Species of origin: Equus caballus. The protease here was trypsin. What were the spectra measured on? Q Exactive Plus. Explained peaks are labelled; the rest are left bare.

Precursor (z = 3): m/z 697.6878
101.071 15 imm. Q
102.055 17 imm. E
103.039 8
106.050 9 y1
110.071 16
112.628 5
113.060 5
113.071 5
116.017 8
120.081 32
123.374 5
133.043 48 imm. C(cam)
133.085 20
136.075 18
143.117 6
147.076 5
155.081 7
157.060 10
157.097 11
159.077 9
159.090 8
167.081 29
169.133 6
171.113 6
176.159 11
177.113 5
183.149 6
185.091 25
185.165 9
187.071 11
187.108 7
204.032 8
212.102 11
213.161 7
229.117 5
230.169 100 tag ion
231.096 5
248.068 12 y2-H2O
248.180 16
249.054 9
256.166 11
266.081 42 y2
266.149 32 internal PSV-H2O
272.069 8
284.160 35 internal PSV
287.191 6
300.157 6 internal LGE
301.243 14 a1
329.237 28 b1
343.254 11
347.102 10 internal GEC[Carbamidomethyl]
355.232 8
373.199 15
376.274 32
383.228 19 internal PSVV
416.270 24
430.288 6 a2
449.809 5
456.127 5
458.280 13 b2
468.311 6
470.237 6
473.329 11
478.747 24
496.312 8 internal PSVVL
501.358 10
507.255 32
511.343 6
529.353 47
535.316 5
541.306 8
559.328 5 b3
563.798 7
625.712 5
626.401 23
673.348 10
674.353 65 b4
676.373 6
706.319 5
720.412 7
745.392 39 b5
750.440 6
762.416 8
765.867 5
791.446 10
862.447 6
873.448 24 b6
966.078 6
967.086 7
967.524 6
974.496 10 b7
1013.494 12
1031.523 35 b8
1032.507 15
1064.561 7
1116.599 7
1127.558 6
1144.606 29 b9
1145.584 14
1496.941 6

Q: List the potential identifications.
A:
#1 [TMT6plex]-VETDAQTGLPSVVLGEC[Carbamidomethyl]S | 99%

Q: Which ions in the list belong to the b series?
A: b1, b2, b3, b4, b5, b6, b7, b8 and b9.

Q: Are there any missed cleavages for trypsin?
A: Count: 0.

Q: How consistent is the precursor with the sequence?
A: Calculation gives m/z 697.6874, hence an error of +0.5 ppm.

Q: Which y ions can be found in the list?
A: y1 and y2.